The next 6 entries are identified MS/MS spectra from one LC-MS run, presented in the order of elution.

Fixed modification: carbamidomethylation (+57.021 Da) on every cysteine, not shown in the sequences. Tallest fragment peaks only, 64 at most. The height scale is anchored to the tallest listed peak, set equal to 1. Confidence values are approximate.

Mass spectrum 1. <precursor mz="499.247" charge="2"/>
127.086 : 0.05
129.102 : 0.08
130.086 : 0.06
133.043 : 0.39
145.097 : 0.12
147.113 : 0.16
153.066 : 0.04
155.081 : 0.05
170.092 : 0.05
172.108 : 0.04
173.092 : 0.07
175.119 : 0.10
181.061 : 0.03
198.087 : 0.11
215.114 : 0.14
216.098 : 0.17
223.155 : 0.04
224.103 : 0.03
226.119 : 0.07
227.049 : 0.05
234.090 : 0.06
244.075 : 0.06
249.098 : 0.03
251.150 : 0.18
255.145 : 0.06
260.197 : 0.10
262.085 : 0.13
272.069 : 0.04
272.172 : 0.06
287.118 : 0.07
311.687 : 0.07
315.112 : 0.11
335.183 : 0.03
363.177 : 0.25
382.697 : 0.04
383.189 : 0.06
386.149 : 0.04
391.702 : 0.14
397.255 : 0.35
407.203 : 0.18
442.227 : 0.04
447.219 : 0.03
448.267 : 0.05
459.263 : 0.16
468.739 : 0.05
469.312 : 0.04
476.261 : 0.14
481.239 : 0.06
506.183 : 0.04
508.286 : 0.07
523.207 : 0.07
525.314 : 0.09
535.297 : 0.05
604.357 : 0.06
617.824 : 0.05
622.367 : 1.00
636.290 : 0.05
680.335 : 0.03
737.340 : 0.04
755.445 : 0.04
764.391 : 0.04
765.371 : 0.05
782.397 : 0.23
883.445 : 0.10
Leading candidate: [+43.0058]-ATCPQHLK
Match probability: 0.99
Runners-up: nothing close
Elemental formula: C41H68N14O13S
Explained intensity: 67%
Fragment ions: 147.113 (y1) | 260.197 (y2) | 397.255 (y3) | 525.314 (y4) | 622.367 (y5) | 311.687 (y5++) | 782.397 (y6) | 391.702 (y6++) | 883.445 (y7) | 442.227 (y7++) | 216.098 (b2) | 129.102 (y1-H2O) | 130.086 (y1-NH3) | 508.286 (y4-NH3) | 765.371 (y6-NH3) | 383.189 (y6-NH3++) | 198.087 (b2-H2O) | 223.155 (internal HL-CO) | 226.119 (internal PQ) | 234.090 (internal TC-CO) | 244.075 (internal TC-H2O) | 251.150 (internal HL) | 262.085 (internal TC) | 363.177 (internal PQH) | 386.149 (internal CPQ) | 476.261 (internal PQHL) | 523.207 (internal CPQH) | 133.043 (imm. C(cam))

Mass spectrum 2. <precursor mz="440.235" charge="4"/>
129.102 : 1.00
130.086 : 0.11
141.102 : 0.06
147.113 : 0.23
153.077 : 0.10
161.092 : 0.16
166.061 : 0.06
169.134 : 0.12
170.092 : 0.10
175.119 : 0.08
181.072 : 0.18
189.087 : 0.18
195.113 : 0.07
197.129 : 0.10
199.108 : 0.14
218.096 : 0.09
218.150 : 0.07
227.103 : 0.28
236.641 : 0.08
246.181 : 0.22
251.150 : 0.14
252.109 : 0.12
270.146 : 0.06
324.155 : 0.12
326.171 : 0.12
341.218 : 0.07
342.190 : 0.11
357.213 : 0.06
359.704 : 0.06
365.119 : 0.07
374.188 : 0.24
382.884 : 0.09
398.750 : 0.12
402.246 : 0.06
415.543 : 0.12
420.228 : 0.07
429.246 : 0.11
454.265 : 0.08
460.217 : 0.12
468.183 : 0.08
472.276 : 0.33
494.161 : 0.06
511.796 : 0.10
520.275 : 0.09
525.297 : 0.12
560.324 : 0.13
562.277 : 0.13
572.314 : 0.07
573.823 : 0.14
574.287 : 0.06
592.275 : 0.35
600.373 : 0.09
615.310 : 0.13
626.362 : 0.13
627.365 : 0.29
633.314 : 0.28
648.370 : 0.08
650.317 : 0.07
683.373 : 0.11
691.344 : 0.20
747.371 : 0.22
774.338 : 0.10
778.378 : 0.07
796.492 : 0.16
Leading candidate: [+43.0058]-HNSEKPPEPVKPEVK
Match probability: 0.99
Runners-up: nothing close
Elemental formula: C77H124N22O25
Explained intensity: 40%
Fragment ions: 147.113 (y1) | 246.181 (y2) | 472.276 (y4) | 236.641 (y4++) | 600.373 (y5) | 796.492 (y7) | 398.750 (y7++) | 511.796 (y9++) | 560.324 (y10++) | 181.072 (b1) | 129.102 (y1-H2O) | 130.086 (y1-NH3) | 357.213 (y3-H2O) | 454.265 (y4-H2O) | 341.218 (y6-H2O++) | 365.119 (b3-NH3) | 494.161 (b4-NH3) | 153.077 (a1) | 324.155 (internal PPE) | 326.171 (internal EPV) | 520.275 (internal PPEPV) | 648.370 (internal PPEPVK)

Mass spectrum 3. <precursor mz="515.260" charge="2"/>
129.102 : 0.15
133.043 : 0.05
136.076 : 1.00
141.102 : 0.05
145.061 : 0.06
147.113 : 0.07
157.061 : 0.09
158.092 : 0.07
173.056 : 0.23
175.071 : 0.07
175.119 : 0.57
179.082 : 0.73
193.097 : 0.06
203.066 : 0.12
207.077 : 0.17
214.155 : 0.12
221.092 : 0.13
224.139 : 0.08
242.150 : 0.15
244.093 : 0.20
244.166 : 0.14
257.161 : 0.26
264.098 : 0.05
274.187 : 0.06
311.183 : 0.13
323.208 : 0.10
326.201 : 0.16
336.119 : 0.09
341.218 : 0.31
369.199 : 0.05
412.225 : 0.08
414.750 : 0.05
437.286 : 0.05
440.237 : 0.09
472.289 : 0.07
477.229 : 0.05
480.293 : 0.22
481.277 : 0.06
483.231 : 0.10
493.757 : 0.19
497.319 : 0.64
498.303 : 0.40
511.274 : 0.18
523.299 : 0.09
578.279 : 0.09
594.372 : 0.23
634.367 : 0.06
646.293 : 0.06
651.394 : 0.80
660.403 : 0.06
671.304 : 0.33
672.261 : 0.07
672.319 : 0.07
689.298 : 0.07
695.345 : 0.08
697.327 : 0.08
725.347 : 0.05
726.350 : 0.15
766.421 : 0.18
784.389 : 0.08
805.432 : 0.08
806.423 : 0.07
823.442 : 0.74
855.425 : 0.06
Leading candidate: [+43.0058]-YGDGPRPPK
Match probability: 0.99
Runners-up: nothing close
Elemental formula: C45H68N14O14
Explained intensity: 58%
Fragment ions: 147.113 (y1) | 244.166 (y2) | 341.218 (y3) | 497.319 (y4) | 594.372 (y5) | 651.394 (y6) | 326.201 (y6++) | 766.421 (y7) | 823.442 (y8) | 412.225 (y8++) | 207.077 (b1) | 264.098 (b2) | 689.298 (b6) | 129.102 (y1-H2O) | 323.208 (y3-H2O) | 480.293 (y4-NH3) | 634.367 (y6-NH3) | 805.432 (y8-H2O) | 806.423 (y8-NH3) | 179.082 (a1) | 145.061 (internal GD-CO) | 173.056 (internal GD) | 311.183 (internal GPR) | 136.076 (imm. Y)

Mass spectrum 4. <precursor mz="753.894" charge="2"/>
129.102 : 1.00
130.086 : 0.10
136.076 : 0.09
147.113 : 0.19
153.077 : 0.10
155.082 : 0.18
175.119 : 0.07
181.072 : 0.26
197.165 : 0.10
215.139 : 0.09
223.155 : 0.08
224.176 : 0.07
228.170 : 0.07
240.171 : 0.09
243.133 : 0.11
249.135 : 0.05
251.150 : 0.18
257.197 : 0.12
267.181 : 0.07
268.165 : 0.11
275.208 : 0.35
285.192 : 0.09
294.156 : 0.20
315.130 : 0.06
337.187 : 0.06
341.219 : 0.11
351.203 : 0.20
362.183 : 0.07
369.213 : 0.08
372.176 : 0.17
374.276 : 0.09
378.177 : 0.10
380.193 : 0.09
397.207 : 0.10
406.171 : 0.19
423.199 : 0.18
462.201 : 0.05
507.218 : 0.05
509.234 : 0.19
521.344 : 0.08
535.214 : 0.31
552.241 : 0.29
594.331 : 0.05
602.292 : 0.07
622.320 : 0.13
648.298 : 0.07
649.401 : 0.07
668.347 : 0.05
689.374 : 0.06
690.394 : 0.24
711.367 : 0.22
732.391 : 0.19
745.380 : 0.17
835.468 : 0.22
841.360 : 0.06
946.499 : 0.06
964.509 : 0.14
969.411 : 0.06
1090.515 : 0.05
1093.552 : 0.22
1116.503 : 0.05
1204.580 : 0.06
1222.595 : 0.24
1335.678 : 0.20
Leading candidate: [+43.0058]-KLEEEGEQFVKK
Match probability: 0.99
Runners-up: nothing close
Elemental formula: C66H107N17O23
Explained intensity: 46%
Fragment ions: 147.113 (y1) | 275.208 (y2) | 374.276 (y3) | 521.344 (y4) | 649.401 (y5) | 835.468 (y7) | 964.509 (y8) | 1093.552 (y9) | 1222.595 (y10) | 1335.678 (y11) | 668.347 (y11++) | 285.192 (b2) | 129.102 (y1-H2O) | 130.086 (y1-NH3) | 946.499 (y8-H2O) | 1204.580 (y10-H2O) | 267.181 (b2-H2O) | 268.165 (b2-NH3) | 397.207 (b3-NH3) | 841.360 (b7-NH3) | 969.411 (b8-NH3) | 257.197 (a2) | 745.380 (precursor-NH3++) | 315.130 (internal GEQ) | 372.176 (internal LEE) | 462.201 (internal GEQF)

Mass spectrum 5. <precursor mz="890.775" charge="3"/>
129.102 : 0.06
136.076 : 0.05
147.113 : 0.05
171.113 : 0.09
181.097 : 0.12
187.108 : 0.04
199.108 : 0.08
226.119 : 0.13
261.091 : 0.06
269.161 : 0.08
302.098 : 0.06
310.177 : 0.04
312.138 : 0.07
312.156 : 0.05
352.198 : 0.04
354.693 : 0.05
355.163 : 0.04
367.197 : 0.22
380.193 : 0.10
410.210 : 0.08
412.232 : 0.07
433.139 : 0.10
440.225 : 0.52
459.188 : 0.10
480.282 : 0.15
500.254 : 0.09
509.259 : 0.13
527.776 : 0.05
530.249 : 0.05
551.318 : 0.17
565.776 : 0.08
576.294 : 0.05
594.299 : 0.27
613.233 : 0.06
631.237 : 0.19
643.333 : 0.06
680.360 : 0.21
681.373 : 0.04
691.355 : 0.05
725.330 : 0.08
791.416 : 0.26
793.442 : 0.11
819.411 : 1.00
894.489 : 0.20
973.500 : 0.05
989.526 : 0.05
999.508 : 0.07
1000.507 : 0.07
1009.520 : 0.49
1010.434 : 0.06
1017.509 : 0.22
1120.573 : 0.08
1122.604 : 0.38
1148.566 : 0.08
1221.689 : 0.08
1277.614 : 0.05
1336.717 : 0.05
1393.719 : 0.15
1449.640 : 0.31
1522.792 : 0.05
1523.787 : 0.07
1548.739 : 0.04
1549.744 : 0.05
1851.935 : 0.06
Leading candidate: RGPEPGPQPTMEGDVLDTLEALGYK
Match probability: 0.99
Runners-up: nothing close
Elemental formula: C116H184N30O40S
Explained intensity: 82%
Fragment ions: 147.113 (y1) | 310.177 (y2) | 367.197 (y3) | 480.282 (y4) | 551.318 (y5) | 680.360 (y6) | 793.442 (y7) | 894.489 (y8) | 1009.520 (y9) | 1122.604 (y10) | 1393.719 (y13) | 440.225 (b4) | 594.299 (b6) | 691.355 (b7) | 819.411 (b8) | 410.210 (b8++) | 1017.509 (b10) | 509.259 (b10++) | 1449.640 (b14) | 725.330 (b14++) | 129.102 (y1-H2O) | 576.294 (b6-H2O) | 999.508 (b10-H2O) | 500.254 (b10-H2O++) | 565.776 (b11-H2O++) | 412.232 (a4) | 791.416 (a8) | 171.113 (internal LG) | 181.097 (internal PT-H2O) | 199.108 (internal PT) | 226.119 (internal PQ) | 261.091 (internal ME) | 302.098 (internal EGD) | 380.193 (internal PGPQ) | 433.139 (internal MEGD) | 459.188 (internal PTME) | 631.237 (internal PTMEGD) | 136.076 (imm. Y) | 1000.507 (b10-H2O iso1)

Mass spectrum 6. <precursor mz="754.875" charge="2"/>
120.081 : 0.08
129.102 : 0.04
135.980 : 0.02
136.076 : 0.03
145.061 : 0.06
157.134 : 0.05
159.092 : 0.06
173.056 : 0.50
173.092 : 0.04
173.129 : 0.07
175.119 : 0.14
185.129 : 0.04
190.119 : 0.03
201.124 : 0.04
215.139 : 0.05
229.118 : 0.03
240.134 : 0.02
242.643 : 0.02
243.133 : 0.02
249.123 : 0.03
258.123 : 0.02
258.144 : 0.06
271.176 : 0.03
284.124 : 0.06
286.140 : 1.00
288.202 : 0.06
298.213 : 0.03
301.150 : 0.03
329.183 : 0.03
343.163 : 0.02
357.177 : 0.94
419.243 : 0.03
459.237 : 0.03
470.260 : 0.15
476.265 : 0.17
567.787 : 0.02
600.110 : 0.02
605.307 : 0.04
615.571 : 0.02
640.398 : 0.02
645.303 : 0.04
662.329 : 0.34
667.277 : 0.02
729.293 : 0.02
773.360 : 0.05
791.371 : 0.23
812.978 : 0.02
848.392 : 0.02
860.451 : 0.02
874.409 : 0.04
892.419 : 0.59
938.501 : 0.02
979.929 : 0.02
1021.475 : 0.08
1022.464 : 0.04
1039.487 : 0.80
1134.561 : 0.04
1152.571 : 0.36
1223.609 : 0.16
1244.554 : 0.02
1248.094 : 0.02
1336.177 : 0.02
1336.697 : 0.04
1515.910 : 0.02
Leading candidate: [+43.0058]-ELALFTEGEGMLR
Match probability: 0.99
Runners-up: nothing close
Elemental formula: C65H105N17O22S
Explained intensity: 88%
Fragment ions: 175.119 (y1) | 288.202 (y2) | 419.243 (y3) | 476.265 (y4) | 605.307 (y5) | 662.329 (y6) | 791.371 (y7) | 892.419 (y8) | 1039.487 (y9) | 1152.571 (y10) | 1223.609 (y11) | 1336.697 (y12) | 173.056 (b1) | 286.140 (b2) | 357.177 (b3) | 470.260 (b4) | 271.176 (y2-NH3) | 459.237 (y4-NH3) | 645.303 (y6-NH3) | 773.360 (y7-H2O) | 874.409 (y8-H2O) | 1021.475 (y9-H2O) | 1022.464 (y9-NH3) | 1134.561 (y10-H2O) | 567.787 (y10-H2O++) | 145.061 (a1) | 258.144 (a2) | 329.183 (a3) | 157.134 (internal LA-CO) | 185.129 (internal LA) | 249.123 (internal FT) | 298.213 (internal LAL) | 120.081 (imm. F)

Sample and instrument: The biological material was derived from Homo sapiens. The sample: clinical group: histologically normal; time: adult; material: monocytes; extract: basic reversed-phase peptide fractionation; method: basic reversed-phase fractionation, LTQ Orbitrap Elite; fraction: 12. Enzyme: trypsin. Fragmentation type: HCD.